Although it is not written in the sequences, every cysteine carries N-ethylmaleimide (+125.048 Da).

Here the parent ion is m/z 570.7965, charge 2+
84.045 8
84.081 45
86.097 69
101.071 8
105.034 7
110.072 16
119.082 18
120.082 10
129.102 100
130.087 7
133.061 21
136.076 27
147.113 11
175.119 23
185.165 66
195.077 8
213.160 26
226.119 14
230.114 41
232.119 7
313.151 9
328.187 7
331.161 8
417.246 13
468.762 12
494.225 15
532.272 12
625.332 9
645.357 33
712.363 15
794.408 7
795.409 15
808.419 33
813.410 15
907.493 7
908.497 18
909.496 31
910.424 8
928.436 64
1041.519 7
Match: VLDTSSTYVR (firm, 99%)
Molecular formula: C49H81N13O18 | Bonds covered: 6 of 9 | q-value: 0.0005 | Source protein: Kinesin-like protein unc-104 (unc-104, A1ZAJ2) | Observed mass: 1139.578 Da | Order not fixed by the main ion series: S6-V9
Identified fragments:
imm(L/I) 86.097
imm(Y) 136.076
y1 175.119
a2 185.165
b2 213.160
b3 328.187
y5 625.332
y6 712.363
y7 813.410
y8-H2O 910.424
y8 928.436
y9 1041.519

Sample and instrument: Material from Drosophila melanogaster was analysed. Protein cleavage by trypsin. Note that the data were acquired on Q Exactive Plus with HCD fragmentation.